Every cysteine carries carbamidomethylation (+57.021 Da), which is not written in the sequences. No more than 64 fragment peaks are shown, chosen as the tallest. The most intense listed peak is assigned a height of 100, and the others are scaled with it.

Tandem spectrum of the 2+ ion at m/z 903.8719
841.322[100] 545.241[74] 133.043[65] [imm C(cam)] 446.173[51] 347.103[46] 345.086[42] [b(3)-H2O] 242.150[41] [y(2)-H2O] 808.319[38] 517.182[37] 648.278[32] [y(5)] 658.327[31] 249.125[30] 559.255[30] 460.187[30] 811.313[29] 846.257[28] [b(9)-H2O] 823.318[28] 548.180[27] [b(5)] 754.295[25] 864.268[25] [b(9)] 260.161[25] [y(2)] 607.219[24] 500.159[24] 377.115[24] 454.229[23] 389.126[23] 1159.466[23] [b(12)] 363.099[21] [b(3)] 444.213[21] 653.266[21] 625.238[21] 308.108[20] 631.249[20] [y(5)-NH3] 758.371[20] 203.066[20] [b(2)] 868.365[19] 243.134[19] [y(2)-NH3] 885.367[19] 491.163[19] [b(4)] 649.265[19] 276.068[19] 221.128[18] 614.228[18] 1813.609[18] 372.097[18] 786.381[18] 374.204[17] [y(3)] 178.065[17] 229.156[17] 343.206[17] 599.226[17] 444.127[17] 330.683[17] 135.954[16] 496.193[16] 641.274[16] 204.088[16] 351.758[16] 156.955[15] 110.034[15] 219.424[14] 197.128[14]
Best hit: DSCQGDSGGPVVCNNQL, probability 99%
Molecular formula: C69H111N23O30S2 | Precursor mass error: -0.9 ppm | Bonds covered: 8 of 16 | From protein: trypsin (prss1, Q561Z7) | Species: Danio rerio | Measured neutral mass: 1805.729 Da | Residues whose order the peaks leave open: D1-S2, D6-G9, P10-V12, C13-N14, Q16-L17

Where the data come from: Organism: Danio rerio. Experimental condition: material: gut; genotype: wild type. The proteins were cleaved with trypsin. The mass spectrometer used was Orbitrap Exploris 480, with HCD as the fragmentation method.